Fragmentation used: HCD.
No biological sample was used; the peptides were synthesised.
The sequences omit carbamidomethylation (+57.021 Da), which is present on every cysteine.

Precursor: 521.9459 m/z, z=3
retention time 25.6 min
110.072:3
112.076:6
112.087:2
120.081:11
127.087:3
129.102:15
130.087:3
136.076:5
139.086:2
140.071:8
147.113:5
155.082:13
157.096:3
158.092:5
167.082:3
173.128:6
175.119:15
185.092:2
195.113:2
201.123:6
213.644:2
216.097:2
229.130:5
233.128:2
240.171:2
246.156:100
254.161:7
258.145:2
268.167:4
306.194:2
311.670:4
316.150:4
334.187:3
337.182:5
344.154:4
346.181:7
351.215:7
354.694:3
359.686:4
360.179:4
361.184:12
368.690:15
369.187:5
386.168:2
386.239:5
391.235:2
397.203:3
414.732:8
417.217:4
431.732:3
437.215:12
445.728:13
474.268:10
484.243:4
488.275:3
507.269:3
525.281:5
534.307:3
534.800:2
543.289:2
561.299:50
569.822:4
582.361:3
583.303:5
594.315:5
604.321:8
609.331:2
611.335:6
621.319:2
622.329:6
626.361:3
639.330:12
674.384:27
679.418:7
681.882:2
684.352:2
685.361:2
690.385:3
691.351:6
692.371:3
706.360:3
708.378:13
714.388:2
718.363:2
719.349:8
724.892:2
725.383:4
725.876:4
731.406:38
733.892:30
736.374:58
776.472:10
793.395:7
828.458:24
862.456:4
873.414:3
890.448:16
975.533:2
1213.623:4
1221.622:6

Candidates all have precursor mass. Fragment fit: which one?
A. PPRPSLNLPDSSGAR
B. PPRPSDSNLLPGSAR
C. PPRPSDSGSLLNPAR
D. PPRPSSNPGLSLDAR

Result: D, PPRPSSNPGLSLDAR. Totals of matched b and y ions: 7 for A, 8 for B, 10 for C and 21 for D.

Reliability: 0.99
Fragment matches: imm R-NH3 (112.087); internal PG-CO (127.087); internal PG (155.082); internal PS-CO (157.096); y1-NH3+ (158.092); internal PS-H2O (167.082); internal LS-CO (173.128); y1+ (175.119); internal PS (185.092); b2+ (195.113); internal LS (201.123); y2-NH3+ (229.130); y2+ (246.156); internal PR (254.161); internal GLS (258.145); internal PGL (268.167); b6++ (311.670); internal SLD (316.150); b3-NH3+ (334.187); y3-NH3+ (344.154); b3+ (351.215); b7-H2O++ (359.686); b7-NH3++ (360.179); y3+ (361.184); b7++ (368.690); internal PSSN (386.168); y8++ (414.732); b8++ (417.217); b9-NH3++ (437.215); b9++ (445.728); y4+ (474.268); internal PRPSS (525.281); y5-H2O+ (543.289); y5+ (561.299); b6-H2O+ (604.321); b6+ (622.329); y6+ (674.384); y13++ (685.361); a7+ (708.378); b7-H2O+ (718.363); b7-NH3+ (719.349); y14-NH3++ (725.383); y7+ (731.406); y14++ (733.892); b7+ (736.374); y8+ (828.458); a9+ (862.456); b9+ (890.448); y12+ (1213.623)